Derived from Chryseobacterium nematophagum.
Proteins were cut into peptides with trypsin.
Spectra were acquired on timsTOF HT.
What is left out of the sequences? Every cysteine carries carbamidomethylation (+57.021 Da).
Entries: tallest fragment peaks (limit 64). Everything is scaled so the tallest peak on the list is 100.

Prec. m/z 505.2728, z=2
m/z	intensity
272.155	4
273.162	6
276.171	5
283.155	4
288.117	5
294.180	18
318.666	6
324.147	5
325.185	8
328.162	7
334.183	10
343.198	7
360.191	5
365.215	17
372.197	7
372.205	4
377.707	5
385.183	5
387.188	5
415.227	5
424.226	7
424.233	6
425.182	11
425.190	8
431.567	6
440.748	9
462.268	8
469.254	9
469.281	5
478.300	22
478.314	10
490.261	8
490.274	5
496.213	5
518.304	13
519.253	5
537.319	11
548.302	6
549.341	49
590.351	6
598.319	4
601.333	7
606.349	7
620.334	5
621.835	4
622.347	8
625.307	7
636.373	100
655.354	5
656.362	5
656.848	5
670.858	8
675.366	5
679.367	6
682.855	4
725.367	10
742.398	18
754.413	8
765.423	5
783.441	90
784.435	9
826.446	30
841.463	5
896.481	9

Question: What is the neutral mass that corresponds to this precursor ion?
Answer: 1008.531 Da = 2 × (m/z − 1.00728).

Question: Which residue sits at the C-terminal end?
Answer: Residue: lysine (K).

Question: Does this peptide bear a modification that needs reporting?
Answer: No, none to report.

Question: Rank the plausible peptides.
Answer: EPFSALAFK
Match confidence: near certain, 99%
Not ruled out: none

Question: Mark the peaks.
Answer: 276.171 -> y2-H2O; 294.180 -> y2; 343.198 -> int. SALA; 365.215 -> y3; 440.748 -> y8++; 478.300 -> y4; 549.341 -> y5; 636.373 -> y6; 765.423 -> y7-H2O; 783.441 -> y7